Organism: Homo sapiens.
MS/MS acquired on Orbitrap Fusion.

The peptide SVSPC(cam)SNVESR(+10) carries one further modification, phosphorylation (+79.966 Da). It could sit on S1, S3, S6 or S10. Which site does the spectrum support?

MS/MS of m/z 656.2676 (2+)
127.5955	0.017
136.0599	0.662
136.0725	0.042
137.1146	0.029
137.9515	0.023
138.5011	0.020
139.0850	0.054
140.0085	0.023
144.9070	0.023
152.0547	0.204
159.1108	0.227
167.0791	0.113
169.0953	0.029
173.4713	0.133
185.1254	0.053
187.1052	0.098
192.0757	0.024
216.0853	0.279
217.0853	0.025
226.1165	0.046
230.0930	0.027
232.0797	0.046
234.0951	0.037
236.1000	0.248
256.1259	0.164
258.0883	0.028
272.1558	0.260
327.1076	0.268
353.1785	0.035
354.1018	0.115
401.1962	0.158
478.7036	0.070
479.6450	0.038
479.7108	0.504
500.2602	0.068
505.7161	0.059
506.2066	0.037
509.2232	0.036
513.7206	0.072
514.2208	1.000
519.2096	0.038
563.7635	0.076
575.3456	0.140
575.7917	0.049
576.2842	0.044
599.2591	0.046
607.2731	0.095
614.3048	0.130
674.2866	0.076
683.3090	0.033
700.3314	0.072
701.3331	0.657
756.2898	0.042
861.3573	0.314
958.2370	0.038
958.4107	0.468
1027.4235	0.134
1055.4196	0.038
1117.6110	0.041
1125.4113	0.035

Localized to S3: SVS(ph)PC(cam)SNVESR(+10). Looking at b2 at 187.1052 and y9 at 1125.4113, the match is with S3, not with S1. S3, not S6, is consistent with y8(2+) at 479.7108, y6 at 701.3331 and y8 at 958.4107. S3, not S10, is consistent with y8(2+) at 479.7108, y6 at 701.3331 and y8 at 958.4107.

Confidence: 0.99
Ions assigned:
- a2, 159.1108
- b2-18, 169.0953
- y1, 185.1254
- b2, 187.1052
- PC(cam)-28 internal, 230.0930
- b3-98, 256.1259
- PC(cam) internal, 258.0883
- y2, 272.1558
- b4-98, 353.1785
- b3, 354.1018
- y3, 401.1962
- y8(2+), 479.7108
- y4, 500.2602
- y9-98(2+), 514.2208
- parent-98(2+), 607.2731
- y5, 614.3048
- y6, 701.3331
- y7, 861.3573
- y8, 958.4107
- y9, 1125.4113